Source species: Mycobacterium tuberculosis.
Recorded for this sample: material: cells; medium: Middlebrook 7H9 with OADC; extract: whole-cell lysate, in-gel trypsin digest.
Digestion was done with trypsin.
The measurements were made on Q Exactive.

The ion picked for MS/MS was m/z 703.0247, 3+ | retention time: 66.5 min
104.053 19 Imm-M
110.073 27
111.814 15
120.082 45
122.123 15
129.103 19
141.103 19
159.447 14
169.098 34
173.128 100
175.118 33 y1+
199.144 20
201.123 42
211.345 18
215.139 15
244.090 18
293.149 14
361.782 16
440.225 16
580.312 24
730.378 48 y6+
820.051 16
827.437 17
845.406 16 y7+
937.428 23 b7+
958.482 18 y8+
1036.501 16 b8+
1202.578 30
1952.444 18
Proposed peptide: MRPYEIM[+15.9949]VILDPTLDER
Assignment confidence: moderate
Other contenders: M[+15.9949]RPYEIMVILDPTLDER (very low)
From protein: Small ribosomal subunit protein bS6 (rpsF, P9WH31)
Species: Mycobacterium tuberculosis
Observed mass: 2106.052 Da